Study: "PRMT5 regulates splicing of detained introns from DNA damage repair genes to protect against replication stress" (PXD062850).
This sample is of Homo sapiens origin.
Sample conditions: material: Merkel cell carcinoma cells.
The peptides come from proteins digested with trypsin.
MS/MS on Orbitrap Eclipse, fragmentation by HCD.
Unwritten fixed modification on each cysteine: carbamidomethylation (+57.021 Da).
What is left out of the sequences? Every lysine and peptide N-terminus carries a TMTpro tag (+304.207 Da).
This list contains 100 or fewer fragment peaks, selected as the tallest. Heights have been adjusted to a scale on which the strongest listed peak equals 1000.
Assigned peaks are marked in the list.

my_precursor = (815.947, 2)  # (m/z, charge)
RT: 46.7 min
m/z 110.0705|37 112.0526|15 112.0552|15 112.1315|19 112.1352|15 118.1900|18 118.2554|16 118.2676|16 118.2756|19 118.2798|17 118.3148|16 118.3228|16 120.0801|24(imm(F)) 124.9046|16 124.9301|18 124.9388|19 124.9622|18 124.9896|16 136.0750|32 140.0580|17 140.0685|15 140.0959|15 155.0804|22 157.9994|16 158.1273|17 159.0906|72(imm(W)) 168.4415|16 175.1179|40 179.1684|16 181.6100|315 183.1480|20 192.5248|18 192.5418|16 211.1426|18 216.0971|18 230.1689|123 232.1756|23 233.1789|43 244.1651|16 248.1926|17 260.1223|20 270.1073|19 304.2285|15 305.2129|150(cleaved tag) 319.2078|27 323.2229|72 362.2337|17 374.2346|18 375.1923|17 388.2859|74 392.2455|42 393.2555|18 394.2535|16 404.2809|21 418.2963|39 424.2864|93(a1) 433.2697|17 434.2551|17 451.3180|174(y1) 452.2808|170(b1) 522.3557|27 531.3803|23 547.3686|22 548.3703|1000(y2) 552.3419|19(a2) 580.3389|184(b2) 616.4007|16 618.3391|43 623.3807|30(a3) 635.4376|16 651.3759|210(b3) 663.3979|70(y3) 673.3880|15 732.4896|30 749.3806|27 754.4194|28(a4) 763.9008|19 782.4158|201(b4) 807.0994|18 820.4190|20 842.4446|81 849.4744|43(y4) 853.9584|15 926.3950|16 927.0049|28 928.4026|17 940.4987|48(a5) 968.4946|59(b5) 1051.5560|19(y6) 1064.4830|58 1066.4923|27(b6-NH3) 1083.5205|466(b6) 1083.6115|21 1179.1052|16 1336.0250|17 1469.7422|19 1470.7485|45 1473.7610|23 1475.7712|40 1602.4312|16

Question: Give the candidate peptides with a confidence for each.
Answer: FQAMWDPK
Probability correct: 0.99

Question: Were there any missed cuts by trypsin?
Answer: No, none.

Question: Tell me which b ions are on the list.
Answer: b1, b2, b3, b4, b5 and b6.